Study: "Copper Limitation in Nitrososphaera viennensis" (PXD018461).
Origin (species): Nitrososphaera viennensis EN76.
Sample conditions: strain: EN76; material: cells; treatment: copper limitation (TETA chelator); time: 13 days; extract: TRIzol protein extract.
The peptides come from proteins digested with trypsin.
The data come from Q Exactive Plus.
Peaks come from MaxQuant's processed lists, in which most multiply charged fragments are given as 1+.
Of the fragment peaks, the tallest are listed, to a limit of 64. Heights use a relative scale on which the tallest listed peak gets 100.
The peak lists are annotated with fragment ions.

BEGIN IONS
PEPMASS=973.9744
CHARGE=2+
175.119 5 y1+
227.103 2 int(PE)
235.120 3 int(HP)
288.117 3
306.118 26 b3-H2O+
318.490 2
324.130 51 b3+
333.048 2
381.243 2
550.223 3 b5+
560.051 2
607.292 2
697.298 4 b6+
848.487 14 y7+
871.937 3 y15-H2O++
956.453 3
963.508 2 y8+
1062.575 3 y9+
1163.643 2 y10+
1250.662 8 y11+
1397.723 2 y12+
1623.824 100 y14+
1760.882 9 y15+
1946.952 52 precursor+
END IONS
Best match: GEHPEFSTVDKLGMMIR (99%)
Modifications: none
Calculated monoisotopic mass: 1945.9390 Da
Intensity explained: 95%
Backbone bonds with an ion: 9 of 16
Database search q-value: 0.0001
Measured neutral mass: 1945.934 Da
Order taken from the database: G1-E2, P4-E5, K11-I16